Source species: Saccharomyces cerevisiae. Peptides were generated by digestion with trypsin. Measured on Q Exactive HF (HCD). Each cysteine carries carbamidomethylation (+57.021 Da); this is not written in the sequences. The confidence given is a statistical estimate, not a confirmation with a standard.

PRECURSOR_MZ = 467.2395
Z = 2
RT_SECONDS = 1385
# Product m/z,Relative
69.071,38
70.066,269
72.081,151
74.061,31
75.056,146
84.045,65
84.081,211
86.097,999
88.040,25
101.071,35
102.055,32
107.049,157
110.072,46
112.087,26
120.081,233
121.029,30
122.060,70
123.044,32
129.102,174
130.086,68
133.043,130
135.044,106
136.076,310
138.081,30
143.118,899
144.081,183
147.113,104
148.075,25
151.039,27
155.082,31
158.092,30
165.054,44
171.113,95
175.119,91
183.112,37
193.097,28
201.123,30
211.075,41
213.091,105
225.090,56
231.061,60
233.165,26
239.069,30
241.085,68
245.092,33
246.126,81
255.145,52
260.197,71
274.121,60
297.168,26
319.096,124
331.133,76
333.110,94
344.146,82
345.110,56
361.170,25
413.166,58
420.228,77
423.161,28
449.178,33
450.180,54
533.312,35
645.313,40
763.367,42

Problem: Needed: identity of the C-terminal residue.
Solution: Lysine, i.e. K.

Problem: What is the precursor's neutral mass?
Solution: That works out to 932.464 Da: (m/z − 1.00728) × 2.

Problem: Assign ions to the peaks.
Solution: y(1) +K at 147.11, y(2) +L at 260.20, y(3) +C at 420.23, y(4) +L at 533.31, y(6) +DD at 763.37, b(2) +GI at 171.11, y(1)-H2O at 129.10, y(1)-NH3 at 130.09, a(2) at 143.12, int IDD at 344.15, imm K-NH3 at 84.08, imm L/I at 86.10, imm D at 88.04, imm C(cam) at 133.04

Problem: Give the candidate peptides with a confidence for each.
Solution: GIDDLCLK
Est. probability: 0.99
Runners-up: none found

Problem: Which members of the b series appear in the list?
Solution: b2.

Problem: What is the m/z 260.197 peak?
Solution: That's y(2) at m/z 260.197, in other words the last 2 residues (LK), charge 1+.